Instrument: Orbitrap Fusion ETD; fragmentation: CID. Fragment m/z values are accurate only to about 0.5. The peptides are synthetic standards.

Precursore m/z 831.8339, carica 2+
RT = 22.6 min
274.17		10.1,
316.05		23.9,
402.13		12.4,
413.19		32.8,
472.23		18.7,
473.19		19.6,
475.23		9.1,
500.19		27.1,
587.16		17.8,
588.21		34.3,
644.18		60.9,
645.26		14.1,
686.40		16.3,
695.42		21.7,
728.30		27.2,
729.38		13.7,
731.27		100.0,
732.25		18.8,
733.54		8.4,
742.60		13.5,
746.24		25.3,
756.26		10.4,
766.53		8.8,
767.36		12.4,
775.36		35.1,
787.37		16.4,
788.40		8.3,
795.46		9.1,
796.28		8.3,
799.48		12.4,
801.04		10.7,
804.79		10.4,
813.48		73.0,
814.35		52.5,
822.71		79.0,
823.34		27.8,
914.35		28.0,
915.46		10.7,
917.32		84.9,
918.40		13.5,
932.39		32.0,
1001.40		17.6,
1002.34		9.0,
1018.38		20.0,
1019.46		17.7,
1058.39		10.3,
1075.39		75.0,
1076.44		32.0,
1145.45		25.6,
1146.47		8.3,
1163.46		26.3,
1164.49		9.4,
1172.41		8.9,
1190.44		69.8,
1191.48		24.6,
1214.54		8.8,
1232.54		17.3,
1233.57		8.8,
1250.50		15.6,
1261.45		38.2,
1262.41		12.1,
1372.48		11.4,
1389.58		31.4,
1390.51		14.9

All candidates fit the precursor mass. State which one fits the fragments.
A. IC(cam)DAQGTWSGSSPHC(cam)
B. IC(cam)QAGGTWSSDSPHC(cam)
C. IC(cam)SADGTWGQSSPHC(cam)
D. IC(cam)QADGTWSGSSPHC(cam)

Candidate D. The matched b and y ions number 22 for A, 16 for B, 12 for C and 24 for D.

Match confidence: 99%
Fragment ions: 274.17 (b2), 316.05 (y2), 402.13 (b3), 413.19 (y3), 473.19 (b4), 500.19 (y4), 587.16 (y5), 588.21 (b5), 644.18 (y6), 645.26 (b6), 695.42 (y13++), 728.30 (b7-H2O), 729.38 (b7-H2O 13C), 731.27 (y7), 732.25 (y7 13C), 746.24 (b7), 775.36 (y14++), 822.71 (precursor-H2O++), 914.35 (b8-H2O), 915.46 (b8-H2O 13C), 917.32 (y8), 918.40 (y8 13C), 932.39 (b8), 1001.40 (b9-H2O), 1018.38 (y9), 1058.39 (b10-H2O), 1075.39 (y10), 1145.45 (b11-H2O), 1163.46 (b11), 1164.49 (b11 13C), 1172.41 (y11-H2O), 1190.44 (y11), 1191.48 (y11 13C), 1232.54 (b12-H2O), 1233.57 (b12-H2O 13C), 1250.50 (b12), 1261.45 (y12), 1262.41 (y12 13C), 1372.48 (y13-NH3), 1389.58 (y13), 1390.51 (y13 13C)